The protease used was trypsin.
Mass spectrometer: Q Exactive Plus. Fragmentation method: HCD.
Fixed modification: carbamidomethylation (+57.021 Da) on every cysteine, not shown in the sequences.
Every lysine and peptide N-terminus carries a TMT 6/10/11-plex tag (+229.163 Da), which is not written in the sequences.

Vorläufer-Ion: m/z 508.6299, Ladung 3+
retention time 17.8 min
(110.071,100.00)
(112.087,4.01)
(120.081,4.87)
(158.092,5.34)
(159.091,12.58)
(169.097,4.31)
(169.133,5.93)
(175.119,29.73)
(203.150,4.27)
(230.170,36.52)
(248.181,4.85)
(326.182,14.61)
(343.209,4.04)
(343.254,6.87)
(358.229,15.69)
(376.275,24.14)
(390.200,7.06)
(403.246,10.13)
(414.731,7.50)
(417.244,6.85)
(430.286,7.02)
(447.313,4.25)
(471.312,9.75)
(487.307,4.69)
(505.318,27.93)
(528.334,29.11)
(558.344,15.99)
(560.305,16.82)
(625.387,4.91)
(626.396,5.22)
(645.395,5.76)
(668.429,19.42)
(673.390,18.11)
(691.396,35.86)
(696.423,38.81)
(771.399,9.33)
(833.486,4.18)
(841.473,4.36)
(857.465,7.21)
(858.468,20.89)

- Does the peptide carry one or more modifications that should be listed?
  None.

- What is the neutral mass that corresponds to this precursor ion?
  The calculation (m/z − 1.00728) × 3 returns 1522.868 Da.

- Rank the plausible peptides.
  QLGPAHWEK
Est. probability: 0.99
Competing matches: -

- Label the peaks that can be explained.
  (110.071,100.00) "imm H"
(112.087,4.01) "unknown"
(120.081,4.87) "unknown"
(158.092,5.34) "unknown"
(159.091,12.58) "imm W"
(169.097,4.31) "internal-PA"
(169.133,5.93) "unknown"
(175.119,29.73) "unknown"
(203.150,4.27) "unknown"
(230.170,36.52) "cleaved tag"
(248.181,4.85) "unknown"
(326.182,14.61) "unknown"
(343.209,4.04) "unknown"
(343.254,6.87) "unknown"
(358.229,15.69) "b1+"
(376.275,24.14) "y1+"
(390.200,7.06) "unknown"
(403.246,10.13) "unknown"
(414.731,7.50) "y4++"
(417.244,6.85) "b6++"
(430.286,7.02) "unknown"
(447.313,4.25) "unknown"
(471.312,9.75) "b2+"
(487.307,4.69) "y2-H2O+"
(505.318,27.93) "y2+"
(528.334,29.11) "b3+"
(558.344,15.99) "unknown"
(560.305,16.82) "unknown"
(625.387,4.91) "b4+"
(626.396,5.22) "unknown"
(645.395,5.76) "unknown"
(668.429,19.42) "a5+"
(673.390,18.11) "y3-H2O+"
(691.396,35.86) "y3+"
(696.423,38.81) "b5+"
(771.399,9.33) "unknown"
(833.486,4.18) "b6+"
(841.473,4.36) "unknown"
(857.465,7.21) "unknown"
(858.468,20.89) "unknown"

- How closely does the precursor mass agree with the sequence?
  The computed m/z is 508.6293; the error is therefore +1.1 ppm.

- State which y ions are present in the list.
  y1, y2, y3 and y4.